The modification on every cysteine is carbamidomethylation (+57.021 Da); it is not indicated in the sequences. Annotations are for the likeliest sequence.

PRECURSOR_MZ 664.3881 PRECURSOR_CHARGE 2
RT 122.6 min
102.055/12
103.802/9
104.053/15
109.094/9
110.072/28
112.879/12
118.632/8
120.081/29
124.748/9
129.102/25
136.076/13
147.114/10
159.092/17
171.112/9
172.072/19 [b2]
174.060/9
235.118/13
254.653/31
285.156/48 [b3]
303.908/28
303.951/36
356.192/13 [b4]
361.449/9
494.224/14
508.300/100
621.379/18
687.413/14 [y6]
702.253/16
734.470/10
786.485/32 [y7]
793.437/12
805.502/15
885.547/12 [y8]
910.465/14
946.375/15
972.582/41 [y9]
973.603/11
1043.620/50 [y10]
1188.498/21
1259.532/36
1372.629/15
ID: NGLASVVQALLSR
Match probability: 0.99
Close rivals: none in contention
PTMs: none
Formula: C57H102N18O18
Error: -0.2 ppm
Cleavages seen: 6 of 12
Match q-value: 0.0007
Protein match: Serine/threonine-protein phosphatase 6 regulatory ankyrin repeat subunit C (Ankrd52, Q8BTI7)
Residues: 971-983
Species: Mus musculus
Residues whose order the peaks leave open: N1-G2, Q8-R13

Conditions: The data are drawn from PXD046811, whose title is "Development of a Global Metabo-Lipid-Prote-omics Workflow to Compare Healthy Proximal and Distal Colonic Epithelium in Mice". This sample is of Mus musculus origin. Sample conditions: genotype: wild type; health: healthy. The enzyme used for digestion was trypsin. Spectra were acquired by HCD fragmentation; the instrument was Q Exactive HF-X.